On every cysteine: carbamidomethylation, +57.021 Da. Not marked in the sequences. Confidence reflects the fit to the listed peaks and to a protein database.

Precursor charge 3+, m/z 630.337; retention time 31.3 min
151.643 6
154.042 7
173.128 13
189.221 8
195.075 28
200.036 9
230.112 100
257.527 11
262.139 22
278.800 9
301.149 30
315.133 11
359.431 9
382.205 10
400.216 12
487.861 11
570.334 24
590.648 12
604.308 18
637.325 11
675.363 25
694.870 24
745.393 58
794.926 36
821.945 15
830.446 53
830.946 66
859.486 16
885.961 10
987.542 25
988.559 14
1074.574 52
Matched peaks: y2 +DK at 262.139 | y6 at 675.363 | y8 +LA at 859.486 | y10 +GA at 987.542 | y11 +S at 1074.574 | y14²⁺ +SNL at 694.870 | y15²⁺ +T at 745.393 | y16²⁺ +V at 794.926 | y17²⁺ +A at 830.446 | b2 +TQ at 230.112 | b3 +A at 301.149 | b4 +V at 400.216 | y18-NH3²⁺ at 885.961 | b4-H2O at 382.205 | y17²⁺ 13C at 830.946
Rank 1: TQAVTSNLSGALAGKVEDK
Probability correct: 99%
Modifications: none
Monoisotopic mass: 1887.9902 Da
Intensity explained: 72%
Bond coverage: 9 of 18
Protein match: Inositol-3-phosphate synthase (ino1, A0R7G6)
Residues: 245-263
Neutral mass: 1887.989 Da
Residues the ladder does not order: T1-Q2, S6-L8, G10-A11, L12-A13, G14-E17, D18-K19

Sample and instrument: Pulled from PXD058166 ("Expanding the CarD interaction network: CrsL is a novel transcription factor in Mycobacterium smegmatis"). The sample under study is from Mycolicibacterium smegmatis. Sample details: material: cells; genotype: wild type (untagged); time: stationary phase (24 h); medium: Middlebrook 7H9 with 0.2% glycerol and 0.05% Tween 80; extract: anti-FLAG immunoprecipitation eluate. Cleavage enzyme: trypsin. Instrument used: Orbitrap Fusion Lumos. Fragmentation used: HCD.